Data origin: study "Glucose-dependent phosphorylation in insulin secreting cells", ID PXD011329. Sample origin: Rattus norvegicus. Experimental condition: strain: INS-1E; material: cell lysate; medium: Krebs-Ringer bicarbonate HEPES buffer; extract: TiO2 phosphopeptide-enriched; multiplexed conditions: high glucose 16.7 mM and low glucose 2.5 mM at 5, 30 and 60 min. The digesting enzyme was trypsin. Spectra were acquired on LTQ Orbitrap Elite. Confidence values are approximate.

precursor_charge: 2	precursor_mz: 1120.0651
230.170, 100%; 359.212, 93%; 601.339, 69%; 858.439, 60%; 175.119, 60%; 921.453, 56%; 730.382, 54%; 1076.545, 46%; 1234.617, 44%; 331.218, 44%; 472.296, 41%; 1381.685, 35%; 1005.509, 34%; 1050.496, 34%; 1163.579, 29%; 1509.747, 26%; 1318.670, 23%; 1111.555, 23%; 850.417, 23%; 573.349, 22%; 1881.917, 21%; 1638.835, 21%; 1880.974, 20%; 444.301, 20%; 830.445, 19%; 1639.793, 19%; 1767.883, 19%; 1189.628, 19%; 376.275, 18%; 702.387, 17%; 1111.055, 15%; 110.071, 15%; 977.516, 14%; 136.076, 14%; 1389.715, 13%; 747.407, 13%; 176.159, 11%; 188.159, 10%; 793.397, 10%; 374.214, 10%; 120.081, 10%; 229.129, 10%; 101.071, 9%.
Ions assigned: {"y1 +R": 175.119, "y4 +GAA": 374.214, "y8": 793.397, "y9 +G": 850.417, "y10 +A": 921.453, "y11 +E": 1050.496, "y12 +L": 1163.579, "y13 +A": 1234.617, "y14 +F": 1381.685, "y15 +Q": 1509.747, "b1 +(tmt)-E": 359.212, "b2 +L": 472.296, "b3 +E": 601.339, "b4 +E": 730.382, "b5 +Q": 858.439, "b6 +F": 1005.509, "b7 +A": 1076.545, "b8 +L": 1189.628, "b9 +E": 1318.670, "b10 +A": 1389.715, "y2-NH3": 229.129, "a1": 331.218, "a2": 444.301, "a3": 573.349, "a4": 702.387, "a5": 830.445, "a6": 977.516, "p-H2O 2+": 1111.055, "p-NH3 2+": 1111.555, "immonium Q": 101.071, "immonium F": 120.081, "immonium Y": 136.076, "tag ion": 230.170}
Top hit: (tmt)-ELEEQFALEAGGYQAGAAR, probability 0.99
Molecular formula: C95[13C]4H152N25[15N]O33
Precursor error: +1.6 ppm
Share of listed intensity explained: 87%
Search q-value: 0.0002
Residues whose order the peaks leave open: G12-A15, G16-A18